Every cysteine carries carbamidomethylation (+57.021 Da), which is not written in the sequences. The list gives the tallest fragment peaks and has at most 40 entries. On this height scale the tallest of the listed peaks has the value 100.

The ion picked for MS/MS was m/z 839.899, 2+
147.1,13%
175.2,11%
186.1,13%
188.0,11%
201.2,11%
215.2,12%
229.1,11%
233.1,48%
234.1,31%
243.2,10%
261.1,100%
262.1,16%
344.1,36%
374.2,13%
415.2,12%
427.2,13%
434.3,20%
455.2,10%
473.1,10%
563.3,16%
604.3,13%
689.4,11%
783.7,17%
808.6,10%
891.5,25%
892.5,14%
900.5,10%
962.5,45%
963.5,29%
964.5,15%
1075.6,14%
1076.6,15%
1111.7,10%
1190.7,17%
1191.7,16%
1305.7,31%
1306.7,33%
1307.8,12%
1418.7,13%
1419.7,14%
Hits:
1. MEIDDLAS(fo)NVETVSK 0.85
2. other 0.15
Modified residues: formylation on S8
Molecular formula: C69H115N17O29S
Monoisotopic mass: 1677.7767 Da
Matched intensity: 59%
Precursor neutral mass: 1677.783 Da
Assignments:
261.1	b2
233.1	a2
962.5	y9
1305.7	y12
963.5	y9 isotope
891.5	y8
434.3	y4
1190.7	y11
563.3	y5
1191.7	y11 isotope
892.5	y8 isotope
1075.6	y10
1419.7	y13 isotope
604.3	b5
374.2	b3
147.1	y1
1418.7	y13
689.4	a6
243.2	b2-18

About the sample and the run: The origin of the sample is Homo sapiens. Experimental condition: material: skeletal muscle biopsy; clinical group: healthy (no neuromuscular disorder); extract: whole tissue protein lysate, tryptic digest. enzyme=trypsin. The spectra come from Orbitrap Fusion Lumos, and fragmentation was by HCD. Fragments were measured at unit resolution, so match them within 0.5 m/z.